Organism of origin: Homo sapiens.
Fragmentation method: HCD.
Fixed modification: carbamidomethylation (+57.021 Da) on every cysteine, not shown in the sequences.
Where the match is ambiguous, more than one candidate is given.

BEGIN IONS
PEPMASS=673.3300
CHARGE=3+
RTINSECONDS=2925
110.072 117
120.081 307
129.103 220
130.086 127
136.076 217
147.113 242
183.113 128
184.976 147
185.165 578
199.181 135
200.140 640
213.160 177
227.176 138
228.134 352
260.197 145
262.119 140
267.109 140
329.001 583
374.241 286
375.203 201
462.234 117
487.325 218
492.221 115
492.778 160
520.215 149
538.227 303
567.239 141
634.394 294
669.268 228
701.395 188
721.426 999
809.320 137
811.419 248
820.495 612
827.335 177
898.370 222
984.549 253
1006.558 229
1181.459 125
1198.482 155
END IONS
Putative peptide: EHDGVMTGANGEVSFINIK
Match confidence: secure
Theoretical neutral mass: 2016.9575 Da | Share of listed intensity explained: 67% | Source protein: Eukaryotic translation initiation factor 3 subunit D (EIF3D, O15371) | Protein positions: 376-394 | Organism: Homo sapiens | Order not fixed by the main ion series: E1-H2, D3-V5, T7-G8, G11-E12
Assignments: 147.113 = y1; 260.197 = y2; 374.241 = y3; 487.325 = y4; 634.394 = y5; 721.426 = y6; 820.495 = y7; 1006.558 = y9; 267.109 = b2; 538.227 = b5; 669.268 = b6; 827.335 = b8; 898.370 = b9; 1198.482 = b12; 129.103 = y1-H2O; 130.086 = y1-NH3; 520.215 = b5-H2O; 809.320 = b8-H2O; 1181.459 = b12-NH3; 200.140 = internal IN-CO; 228.134 = internal IN; 375.203 = internal FIN; 462.234 = internal SFIN; 110.072 = H immonium; 120.081 = F immonium